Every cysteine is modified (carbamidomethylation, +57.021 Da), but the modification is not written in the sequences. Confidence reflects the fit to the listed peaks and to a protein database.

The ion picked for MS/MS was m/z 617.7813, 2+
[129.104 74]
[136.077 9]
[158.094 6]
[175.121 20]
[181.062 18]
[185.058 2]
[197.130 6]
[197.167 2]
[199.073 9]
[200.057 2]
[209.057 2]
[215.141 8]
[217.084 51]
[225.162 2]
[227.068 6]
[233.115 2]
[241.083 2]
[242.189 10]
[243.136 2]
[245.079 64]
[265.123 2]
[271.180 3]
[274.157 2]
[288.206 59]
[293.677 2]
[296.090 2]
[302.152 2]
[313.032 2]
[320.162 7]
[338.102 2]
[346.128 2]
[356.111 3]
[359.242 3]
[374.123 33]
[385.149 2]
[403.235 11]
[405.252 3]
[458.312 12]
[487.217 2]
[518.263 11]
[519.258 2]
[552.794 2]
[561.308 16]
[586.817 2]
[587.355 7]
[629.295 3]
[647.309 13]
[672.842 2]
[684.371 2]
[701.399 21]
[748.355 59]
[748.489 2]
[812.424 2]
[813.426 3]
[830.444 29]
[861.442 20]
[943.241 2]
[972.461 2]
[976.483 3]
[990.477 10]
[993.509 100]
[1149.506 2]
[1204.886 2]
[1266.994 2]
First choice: DEEITEDDLR [very strong, 99%]
Modifications: none | Precursor mass error: +9.7 ppm | Explained intensity: 51% | Species: Homo sapiens
Fragment matches: 158.094 [y1-17] | 175.121 [y1] | 197.130 [int. IT-18] | 215.141 [int. IT] | 217.084 [a2] | 227.068 [b2-18] | 243.136 [int. EI] | 245.079 [b2] | 271.180 [y2-17] | 288.206 [y2] | 346.128 [a3] | 356.111 [b3-18] | 374.123 [b3] | 403.235 [y3] | 518.263 [y4] | 629.295 [y5-18] | 647.309 [y5] | 748.355 [y6] | 861.442 [y7] | 990.477 [y8]

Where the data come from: Sample origin: Homo sapiens. Fragmentation by HCD.